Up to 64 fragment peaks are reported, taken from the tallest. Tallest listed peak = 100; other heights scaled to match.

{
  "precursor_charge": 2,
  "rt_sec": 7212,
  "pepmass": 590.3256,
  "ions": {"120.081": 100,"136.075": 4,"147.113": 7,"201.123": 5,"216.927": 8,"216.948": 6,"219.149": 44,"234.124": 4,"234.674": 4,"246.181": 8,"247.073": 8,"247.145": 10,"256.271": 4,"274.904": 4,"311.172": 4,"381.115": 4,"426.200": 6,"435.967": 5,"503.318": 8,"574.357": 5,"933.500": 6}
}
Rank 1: FVMDLAGSIVK 0.99
Modified residues: none
Chemical formula: C54H90N12O15S
Monoisotopic mass: 1178.6369 Da
Bonds covered: 5 of 10
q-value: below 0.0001
Source protein: Glycerol dehydrogenase (gldA, B4EWZ4)
Protein positions: 39-49
Organism: Proteus mirabilis
Peak identities:
mz,ion
120.081,immonium F
147.113,y1+
201.123,int(SI)
219.149,a2+
246.181,y2+
247.073,int(MD)
247.145,b2+
503.318,y5+
574.357,y6+
933.500,y9+

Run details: The study's record names Candida albicans and Proteus mirabilis HI4320. The sample: strain: HI4320; medium: KBM cell culture medium; treatment: none (unconditioned medium); time: 5 h. The enzyme used for digestion was trypsin. The mass spectrometer was Q Exactive HF.